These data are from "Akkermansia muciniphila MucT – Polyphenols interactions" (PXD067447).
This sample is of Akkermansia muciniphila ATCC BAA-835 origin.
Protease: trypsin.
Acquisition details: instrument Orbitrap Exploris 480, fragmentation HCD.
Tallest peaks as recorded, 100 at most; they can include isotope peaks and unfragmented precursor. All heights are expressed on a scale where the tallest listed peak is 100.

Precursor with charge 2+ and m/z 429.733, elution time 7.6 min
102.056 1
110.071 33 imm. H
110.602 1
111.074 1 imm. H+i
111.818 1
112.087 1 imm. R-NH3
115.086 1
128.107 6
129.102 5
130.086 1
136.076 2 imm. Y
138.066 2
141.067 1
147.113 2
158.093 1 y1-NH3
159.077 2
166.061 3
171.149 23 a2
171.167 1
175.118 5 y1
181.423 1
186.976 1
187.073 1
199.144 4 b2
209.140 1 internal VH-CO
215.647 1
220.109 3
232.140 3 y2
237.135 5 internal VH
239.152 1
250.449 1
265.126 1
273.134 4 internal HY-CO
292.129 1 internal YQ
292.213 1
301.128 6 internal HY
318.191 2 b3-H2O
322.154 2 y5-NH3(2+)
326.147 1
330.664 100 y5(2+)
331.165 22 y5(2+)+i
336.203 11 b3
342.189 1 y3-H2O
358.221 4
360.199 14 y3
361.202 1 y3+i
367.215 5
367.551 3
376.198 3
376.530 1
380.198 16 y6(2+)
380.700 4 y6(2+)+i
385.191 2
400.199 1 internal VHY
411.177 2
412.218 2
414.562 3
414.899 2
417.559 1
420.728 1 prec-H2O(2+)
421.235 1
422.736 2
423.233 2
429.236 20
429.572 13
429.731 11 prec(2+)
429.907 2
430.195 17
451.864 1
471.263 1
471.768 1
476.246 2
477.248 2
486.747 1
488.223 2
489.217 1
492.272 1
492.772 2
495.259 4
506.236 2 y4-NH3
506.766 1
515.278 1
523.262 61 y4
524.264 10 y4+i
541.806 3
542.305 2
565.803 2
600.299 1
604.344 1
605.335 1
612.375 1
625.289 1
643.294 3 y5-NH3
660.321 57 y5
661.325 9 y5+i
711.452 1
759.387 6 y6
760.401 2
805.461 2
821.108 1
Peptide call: VVHYQGR
Assignment confidence: confident
Chemical formula: C38H59N13O10
Explained intensity: 73%
Bonds covered: 6 of 6
From protein: Inosine-5'-monophosphate dehydrogenase (guaB, B2UQ38)
Protein positions: 373-379
Order taken from the database: none